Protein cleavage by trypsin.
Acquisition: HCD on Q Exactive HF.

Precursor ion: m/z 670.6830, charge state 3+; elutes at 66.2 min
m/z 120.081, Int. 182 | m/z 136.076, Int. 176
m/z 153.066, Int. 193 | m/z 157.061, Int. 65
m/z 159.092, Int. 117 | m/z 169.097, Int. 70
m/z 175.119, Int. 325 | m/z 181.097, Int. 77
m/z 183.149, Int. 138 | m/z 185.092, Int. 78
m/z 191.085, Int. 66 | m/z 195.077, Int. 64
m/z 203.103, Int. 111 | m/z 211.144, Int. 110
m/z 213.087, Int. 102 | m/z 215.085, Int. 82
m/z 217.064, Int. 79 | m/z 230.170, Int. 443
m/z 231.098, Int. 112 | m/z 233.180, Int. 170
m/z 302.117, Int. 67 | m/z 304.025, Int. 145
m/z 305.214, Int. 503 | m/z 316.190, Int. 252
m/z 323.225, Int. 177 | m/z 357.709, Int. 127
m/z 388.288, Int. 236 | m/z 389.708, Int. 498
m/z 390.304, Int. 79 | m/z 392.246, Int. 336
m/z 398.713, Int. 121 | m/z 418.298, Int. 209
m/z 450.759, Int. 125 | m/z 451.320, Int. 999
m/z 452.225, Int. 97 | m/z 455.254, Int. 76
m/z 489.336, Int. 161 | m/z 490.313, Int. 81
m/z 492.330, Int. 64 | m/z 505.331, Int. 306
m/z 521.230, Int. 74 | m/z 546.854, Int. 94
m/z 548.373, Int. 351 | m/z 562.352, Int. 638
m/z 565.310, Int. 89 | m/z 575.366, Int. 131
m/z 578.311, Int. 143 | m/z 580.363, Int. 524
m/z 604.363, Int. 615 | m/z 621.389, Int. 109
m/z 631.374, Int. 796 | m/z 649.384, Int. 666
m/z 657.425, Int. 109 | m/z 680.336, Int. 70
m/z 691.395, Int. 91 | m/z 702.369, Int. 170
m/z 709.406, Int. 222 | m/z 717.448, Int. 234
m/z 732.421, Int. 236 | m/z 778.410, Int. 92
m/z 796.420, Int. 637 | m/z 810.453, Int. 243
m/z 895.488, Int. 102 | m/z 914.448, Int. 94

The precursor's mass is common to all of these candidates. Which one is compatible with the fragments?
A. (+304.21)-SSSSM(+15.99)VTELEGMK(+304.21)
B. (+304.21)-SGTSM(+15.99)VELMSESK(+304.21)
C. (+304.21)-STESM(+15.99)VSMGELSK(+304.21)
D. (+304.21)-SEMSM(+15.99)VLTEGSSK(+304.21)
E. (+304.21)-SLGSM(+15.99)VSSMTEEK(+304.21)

(+304.21)-SLGSM(+15.99)VSSMTEEK(+304.21) (E). The number of matched b and y ions is 2 for A, 2 for B, 2 for C, 2 for D and 10 for E.

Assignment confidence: 0.99
Ions assigned: y1 (451.32), b4-H2O (631.37), b4 (649.38), b3 (562.35), b5 (796.42), y2 (580.36), whole tag (305.21), b1 (392.25), b2 (505.33), y4 (810.45), b5-CH4SO (732.42), y3 (709.41), internal-TE (231.10), internal-TE-CO (203.10), a4 (621.39), internal-TE-H2O (213.09), b6 (895.49), b5-H2O (778.41), y3-H2O (691.40)